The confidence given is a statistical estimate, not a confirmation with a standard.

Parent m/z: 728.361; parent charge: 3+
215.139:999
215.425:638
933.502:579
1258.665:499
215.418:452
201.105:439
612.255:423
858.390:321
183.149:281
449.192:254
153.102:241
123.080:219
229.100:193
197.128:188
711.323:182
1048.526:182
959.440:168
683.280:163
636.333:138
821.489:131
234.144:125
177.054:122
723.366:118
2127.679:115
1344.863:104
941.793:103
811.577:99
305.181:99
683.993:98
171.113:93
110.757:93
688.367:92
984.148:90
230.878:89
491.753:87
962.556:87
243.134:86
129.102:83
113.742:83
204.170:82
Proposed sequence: EIPMTESHPIDPLSPYAASK
Est. probability: 0.90
Next best: none in contention
Molecular formula: C97H151N23O32S
Theoretical neutral mass: 2182.0616 Da
Matched intensity: 36%
Cleavages seen: 8 of 19
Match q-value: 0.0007
Precursor neutral mass: 2182.061 Da
Stretches of unproven order: E1-I2, P3-H8, P9-I10, P12-L13, P15-A17, S19-K20
Peak assignments:
mz,ion
129.102,y1-H2O
215.139,a2
234.144,y2
243.134,b2
305.181,y3
636.333,y6
683.280,internal-PMTESH
723.366,y7
933.502,y9
1048.526,y10
1258.665,y12

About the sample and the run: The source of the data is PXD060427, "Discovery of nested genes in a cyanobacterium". The origin of the sample is Synechocystis sp. PCC 6803. The study combined ribosome profiling and deep proteomics to identify nested genes in the cyanobacterium Synechocystis sp. PCC 6803. FLAG-tagged proteins, including nested-gene products and their host-gene products, with sfGFP-FLAG as control, were expressed from a rhamnose-inducible plasmid and subjected to anti-FLAG co-immunoprecipitation in triplicate. Experimental condition: strain: PCC 6803 wild type; material: cells; genotype: wild type carrying rhamnose-inducible FLAG-tagged protein plasmid; medium: CD medium, high-density cultivation; time: 24 h after rhamnose induction; extract: anti-FLAG co-immunoprecipitation eluate. Proteins were proteolysed with trypsin. The instrument was Q Exactive HF. Fragment peaks have been charge-reduced to 1+ wherever their charge could be determined.